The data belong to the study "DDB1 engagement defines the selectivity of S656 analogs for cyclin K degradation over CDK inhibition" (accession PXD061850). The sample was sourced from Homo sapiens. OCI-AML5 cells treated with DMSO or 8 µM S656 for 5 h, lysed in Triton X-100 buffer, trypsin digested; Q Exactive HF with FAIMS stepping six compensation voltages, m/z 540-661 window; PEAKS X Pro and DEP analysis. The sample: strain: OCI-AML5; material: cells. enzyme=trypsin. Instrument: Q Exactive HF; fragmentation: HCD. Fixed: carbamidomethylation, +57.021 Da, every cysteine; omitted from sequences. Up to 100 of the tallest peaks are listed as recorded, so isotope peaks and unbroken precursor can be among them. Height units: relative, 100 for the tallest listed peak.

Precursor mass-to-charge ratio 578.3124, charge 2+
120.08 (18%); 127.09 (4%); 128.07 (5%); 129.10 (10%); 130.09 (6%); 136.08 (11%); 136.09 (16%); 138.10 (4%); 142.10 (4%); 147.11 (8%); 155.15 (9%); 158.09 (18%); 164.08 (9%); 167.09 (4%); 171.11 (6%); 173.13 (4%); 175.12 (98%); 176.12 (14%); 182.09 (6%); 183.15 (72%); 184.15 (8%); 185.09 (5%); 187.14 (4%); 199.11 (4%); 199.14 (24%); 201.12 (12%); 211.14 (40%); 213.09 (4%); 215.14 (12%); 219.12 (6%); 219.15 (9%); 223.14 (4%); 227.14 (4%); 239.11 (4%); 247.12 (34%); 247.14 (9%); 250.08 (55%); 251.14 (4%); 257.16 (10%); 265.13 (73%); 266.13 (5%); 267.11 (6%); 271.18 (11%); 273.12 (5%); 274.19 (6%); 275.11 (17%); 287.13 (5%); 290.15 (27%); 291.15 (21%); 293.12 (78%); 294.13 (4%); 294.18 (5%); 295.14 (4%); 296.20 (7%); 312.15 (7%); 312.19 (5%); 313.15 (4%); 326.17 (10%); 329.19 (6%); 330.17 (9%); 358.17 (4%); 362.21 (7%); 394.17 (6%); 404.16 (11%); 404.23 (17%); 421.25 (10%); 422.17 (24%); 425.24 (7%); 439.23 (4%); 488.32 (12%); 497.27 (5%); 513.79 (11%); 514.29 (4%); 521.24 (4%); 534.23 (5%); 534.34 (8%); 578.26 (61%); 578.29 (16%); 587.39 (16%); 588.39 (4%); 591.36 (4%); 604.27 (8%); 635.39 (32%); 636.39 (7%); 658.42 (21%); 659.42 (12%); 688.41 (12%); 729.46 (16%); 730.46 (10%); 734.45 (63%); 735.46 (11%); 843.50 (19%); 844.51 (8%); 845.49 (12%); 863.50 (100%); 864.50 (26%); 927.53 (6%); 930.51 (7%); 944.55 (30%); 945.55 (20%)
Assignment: [Delta:H(2)C(2)]-EHEVTIFVR
Reliability: 0.70
Assigned peaks:
ion	m/z
y1	175.12
y2	274.19
y3	421.25
y4	534.34
y5	635.39
y6	734.45
y7	863.50
b2	293.12
b3	422.17
b4	521.24
y1-NH3	158.09
y2-NH3	257.16
y3-NH3	404.23
y7-H2O	845.49
b2-H2O	275.11
b3-H2O	404.16
b5-H2O	604.27
a1	128.07
a2	265.13
a3	394.17
internal VT-CO	173.13
internal TI-CO	187.14
internal VT	201.12
internal TI	215.14
internal FV-CO	219.15
internal HE-CO	239.11
internal FV	247.14
internal HE	267.11
internal EVT-H2O	312.15
internal EVT	330.17
internal TIF	362.21
imm F	120.08
y1 isotope	176.12
a2 isotope	266.13
b2 isotope	294.13
y5 isotope	636.39
y6 isotope	735.46
y7 isotope	864.50